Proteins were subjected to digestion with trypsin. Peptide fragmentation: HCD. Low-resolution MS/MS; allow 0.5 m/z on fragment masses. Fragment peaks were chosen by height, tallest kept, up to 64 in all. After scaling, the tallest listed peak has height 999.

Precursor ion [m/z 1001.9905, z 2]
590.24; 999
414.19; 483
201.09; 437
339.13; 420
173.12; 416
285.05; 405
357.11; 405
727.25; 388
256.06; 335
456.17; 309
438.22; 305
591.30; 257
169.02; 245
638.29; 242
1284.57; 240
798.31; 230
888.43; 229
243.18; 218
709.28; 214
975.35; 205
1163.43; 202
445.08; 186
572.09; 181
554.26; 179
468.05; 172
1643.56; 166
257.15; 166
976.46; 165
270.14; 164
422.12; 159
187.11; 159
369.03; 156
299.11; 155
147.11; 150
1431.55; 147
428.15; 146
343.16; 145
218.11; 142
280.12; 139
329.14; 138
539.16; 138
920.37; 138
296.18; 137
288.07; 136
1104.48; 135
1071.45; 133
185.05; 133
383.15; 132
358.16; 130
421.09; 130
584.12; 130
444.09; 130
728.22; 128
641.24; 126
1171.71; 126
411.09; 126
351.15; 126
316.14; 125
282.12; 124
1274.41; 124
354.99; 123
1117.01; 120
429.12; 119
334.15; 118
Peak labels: y1 +K 147.11, y2 +A 218.11, y9 888.43, y10 +S 975.35, y11 +E 1104.48, y13 +GI 1274.41, b3 +[Carbamyl]-GAI 285.05, b4 +E 414.19, y2-NH3 201.09, y3-H2O 299.11, y7-NH3 727.25, a5 572.09, y7-NH3 iso1 728.22
Match: [Carbamyl]-GAIEWEGIESGSVEQAVAK (40%)
Observed mass: 2001.966 Da